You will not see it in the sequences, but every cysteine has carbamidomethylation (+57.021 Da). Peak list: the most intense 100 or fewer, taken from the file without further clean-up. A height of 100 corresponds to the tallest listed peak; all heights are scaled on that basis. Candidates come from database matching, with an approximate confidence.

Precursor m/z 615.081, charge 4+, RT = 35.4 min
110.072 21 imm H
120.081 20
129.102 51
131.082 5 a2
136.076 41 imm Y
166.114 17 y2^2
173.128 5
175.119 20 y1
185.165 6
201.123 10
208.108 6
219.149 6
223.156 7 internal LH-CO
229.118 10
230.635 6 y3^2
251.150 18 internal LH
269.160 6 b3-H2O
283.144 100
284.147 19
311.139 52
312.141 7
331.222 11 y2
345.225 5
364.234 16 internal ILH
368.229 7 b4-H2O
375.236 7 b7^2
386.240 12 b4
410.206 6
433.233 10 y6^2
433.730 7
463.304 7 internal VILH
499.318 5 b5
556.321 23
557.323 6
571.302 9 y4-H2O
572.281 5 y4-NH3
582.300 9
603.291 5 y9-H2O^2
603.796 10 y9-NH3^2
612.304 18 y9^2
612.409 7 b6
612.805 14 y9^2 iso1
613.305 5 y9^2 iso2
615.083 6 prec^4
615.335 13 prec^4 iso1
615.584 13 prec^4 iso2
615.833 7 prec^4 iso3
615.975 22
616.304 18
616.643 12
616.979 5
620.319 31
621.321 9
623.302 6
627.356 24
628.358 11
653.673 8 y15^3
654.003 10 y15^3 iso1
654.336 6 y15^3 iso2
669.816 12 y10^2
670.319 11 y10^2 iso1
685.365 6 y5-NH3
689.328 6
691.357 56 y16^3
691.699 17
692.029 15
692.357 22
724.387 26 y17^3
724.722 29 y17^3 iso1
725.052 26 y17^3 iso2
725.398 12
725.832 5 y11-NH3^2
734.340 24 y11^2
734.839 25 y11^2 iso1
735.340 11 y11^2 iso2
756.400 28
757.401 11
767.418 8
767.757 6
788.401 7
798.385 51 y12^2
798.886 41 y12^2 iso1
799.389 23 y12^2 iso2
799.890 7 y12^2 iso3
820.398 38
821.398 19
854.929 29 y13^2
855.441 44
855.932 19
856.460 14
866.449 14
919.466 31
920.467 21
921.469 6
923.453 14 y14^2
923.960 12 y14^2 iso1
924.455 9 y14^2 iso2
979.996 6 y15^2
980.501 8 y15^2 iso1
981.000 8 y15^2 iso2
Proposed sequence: GTKVILHLKEDQTEYLEERR [99%]
PTMs: none | Calculated monoisotopic mass: 2456.3023 Da | Backbone bonds with an ion: 13 of 19 | Residues the ladder does not order: G1-K3, Q12-E14, Y15-E17

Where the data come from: Species of origin: Homo sapiens. Proteins were proteolysed with trypsin. Fragmentation was carried out by HCD.